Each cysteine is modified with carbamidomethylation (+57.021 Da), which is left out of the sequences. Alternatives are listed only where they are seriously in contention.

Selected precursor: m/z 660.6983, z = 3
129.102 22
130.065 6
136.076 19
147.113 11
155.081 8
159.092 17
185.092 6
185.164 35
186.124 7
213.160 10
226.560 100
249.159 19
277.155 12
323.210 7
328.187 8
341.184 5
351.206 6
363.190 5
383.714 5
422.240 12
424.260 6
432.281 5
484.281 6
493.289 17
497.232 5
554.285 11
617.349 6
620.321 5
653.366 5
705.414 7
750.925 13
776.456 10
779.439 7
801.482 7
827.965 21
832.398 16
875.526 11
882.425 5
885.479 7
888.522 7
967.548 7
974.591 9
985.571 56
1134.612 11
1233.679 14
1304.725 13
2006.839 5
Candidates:
1. LYYGIGNTLPSGVNVVSVK (confidence 0.90)
Precursor error: +0.1 ppm
Intensity explained: 33%
Protein match: Uncharacterized protein (JM64_05455, A0A172T3G0)
Position in protein: 81-99
Order taken from the database: L1-Y2, Y3-G4, I5-T8, G12-V15, V16-V18
Peak annotations: 147.11 [y1], 432.28 [y4], 801.48 [y8], 888.52 [y9], 985.57 [y10], 493.29 [y10^2], 277.16 [b2], 497.23 [b4], 882.43 [b8], 129.10 [y1-18], 967.55 [y10-18], 484.28 [y10-18^2], 249.16 [a2], 341.18 [PSGV internal], 136.08 [imm. Y]

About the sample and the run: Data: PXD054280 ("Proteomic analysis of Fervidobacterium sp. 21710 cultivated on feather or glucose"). Sample conditions: organism: Fervidobacterium sp; strain: DSM 21710; genome: CP126500. Digest: trypsin. Data were collected on Orbitrap Exploris 480.